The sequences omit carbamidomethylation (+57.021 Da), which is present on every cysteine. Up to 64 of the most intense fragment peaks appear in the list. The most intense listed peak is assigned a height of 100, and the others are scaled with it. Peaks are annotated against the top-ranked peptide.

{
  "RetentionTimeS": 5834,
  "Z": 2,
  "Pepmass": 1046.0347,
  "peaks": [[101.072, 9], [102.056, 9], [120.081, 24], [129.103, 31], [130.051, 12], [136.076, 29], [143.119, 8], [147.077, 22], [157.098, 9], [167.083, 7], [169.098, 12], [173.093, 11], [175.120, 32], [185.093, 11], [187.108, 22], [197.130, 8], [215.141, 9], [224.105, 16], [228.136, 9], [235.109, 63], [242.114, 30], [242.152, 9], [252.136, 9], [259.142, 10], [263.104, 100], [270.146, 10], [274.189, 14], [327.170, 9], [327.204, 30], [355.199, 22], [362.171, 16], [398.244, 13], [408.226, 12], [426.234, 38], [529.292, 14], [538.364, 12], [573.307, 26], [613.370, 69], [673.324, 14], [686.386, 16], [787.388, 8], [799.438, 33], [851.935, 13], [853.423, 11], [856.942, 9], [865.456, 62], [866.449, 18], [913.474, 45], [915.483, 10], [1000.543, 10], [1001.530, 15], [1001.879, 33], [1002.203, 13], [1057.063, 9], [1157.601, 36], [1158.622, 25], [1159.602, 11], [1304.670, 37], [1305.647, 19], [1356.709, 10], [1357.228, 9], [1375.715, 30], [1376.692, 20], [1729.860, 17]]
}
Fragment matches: y1 +R 175.120; y2 +V 274.189; y5 +PEI 613.370; y7 +GE 799.438; y8 +N 913.474; y10 +LM 1157.601; y11 +F 1304.670; y12 +A 1375.715; y16(2+) 865.456; b2 +DF 263.104; b3 +V 362.171; y16-NH3(2+) 856.942; a2 235.109; internal-PS-CO 157.098; internal-PS-H2O 167.083; internal-PS 185.093; internal-VP 197.130; internal-PSG-H2O 224.105; internal-PSG 242.114; internal-GLA 242.152; internal-PSGL 355.199; internal-PSGLA 426.234; internal-PSGLAF 573.307; immonium E 102.056; immonium F 120.081
Plausible peptides:
* DFVPSGLAFLMNGEPEIVR (prob. 0.99)
Monoisotopic mass: 2090.0507 Da
Precursor error: +2.0 ppm
Bond coverage: 10 of 18
Protein match: Alkaline/neutral invertase (AXG93_2528s2080, A0A176WNW2)
Residues: 161-179
Stretches of unproven order: D1-F2, P4-L7, L10-M11, G13-E14, P15-I17

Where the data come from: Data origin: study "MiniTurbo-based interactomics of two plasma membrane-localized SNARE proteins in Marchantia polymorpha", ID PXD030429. The biological material was derived from Marchantia polymorpha. Enzyme: trypsin. Data were collected with HCD fragmentation on Q Exactive.